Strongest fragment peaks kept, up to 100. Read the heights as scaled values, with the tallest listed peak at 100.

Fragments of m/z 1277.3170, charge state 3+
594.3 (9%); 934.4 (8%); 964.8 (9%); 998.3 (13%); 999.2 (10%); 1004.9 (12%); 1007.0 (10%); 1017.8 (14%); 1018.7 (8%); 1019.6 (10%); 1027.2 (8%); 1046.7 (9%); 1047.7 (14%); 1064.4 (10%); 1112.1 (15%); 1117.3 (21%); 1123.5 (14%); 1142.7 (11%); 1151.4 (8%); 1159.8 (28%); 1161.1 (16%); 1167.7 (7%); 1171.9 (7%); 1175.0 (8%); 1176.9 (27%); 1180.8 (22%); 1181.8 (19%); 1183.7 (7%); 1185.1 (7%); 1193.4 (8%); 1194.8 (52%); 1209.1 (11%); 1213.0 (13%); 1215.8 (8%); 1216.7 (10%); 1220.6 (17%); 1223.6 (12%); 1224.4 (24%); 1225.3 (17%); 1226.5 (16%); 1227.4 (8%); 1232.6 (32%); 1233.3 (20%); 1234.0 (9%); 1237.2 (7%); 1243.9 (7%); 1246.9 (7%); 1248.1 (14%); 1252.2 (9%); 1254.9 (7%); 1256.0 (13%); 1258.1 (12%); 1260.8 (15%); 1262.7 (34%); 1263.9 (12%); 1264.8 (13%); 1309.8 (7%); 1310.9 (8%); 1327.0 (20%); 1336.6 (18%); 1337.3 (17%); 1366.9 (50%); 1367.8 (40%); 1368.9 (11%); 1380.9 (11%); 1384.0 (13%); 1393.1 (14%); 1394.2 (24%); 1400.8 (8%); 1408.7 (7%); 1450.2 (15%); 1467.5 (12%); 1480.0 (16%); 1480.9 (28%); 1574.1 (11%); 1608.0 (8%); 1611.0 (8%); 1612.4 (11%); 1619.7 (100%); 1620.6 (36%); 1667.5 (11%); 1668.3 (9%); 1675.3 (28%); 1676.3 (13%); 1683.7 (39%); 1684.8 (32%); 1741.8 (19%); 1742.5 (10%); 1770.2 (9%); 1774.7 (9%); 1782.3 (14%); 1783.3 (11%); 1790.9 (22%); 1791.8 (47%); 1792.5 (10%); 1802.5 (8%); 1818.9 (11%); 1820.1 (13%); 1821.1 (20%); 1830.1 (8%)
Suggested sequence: HLVDEPQNLIKQNC[Propionamide]DQFEKLGEYGFQNALIVR
Confidence: very weak, 35%
Not ruled out: something else - moderate, 65%
Observed mass: 3828.929 Da
Peak annotations:
m/z 594.3: b5
m/z 1004.9: y25^3
m/z 1017.8: y9
m/z 1018.7: y9 iso1
m/z 1046.7: b9
m/z 1064.4: y18^2
m/z 1112.1: b18^2
m/z 1151.4: y19^2
m/z 1159.8: b10
m/z 1180.8: y10
m/z 1181.8: y10 iso1
m/z 1232.6: b20^2
m/z 1309.8: y11
m/z 1336.6: y22^2
m/z 1366.9: y12
m/z 1367.8: y12 iso1
m/z 1393.1: y23^2
m/z 1480.0: y13
m/z 1608.0: y14
m/z 1683.7: y28^2
m/z 1770.2: b30-18^2
m/z 1818.9: b15
m/z 1820.1: b15 iso1

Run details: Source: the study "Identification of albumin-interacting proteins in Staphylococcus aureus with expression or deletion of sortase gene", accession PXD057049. Organism: Staphylococcus aureus. Sample conditions: genotype: srtA deletion; treatment: albumin bait; extract: albumin pull-down. Peptides were produced with trypsin as the protease. The fragmentation method was CID, and the measurements were made on LTQ Orbitrap Elite. Fragments were measured at unit resolution, so match them within 0.5 m/z.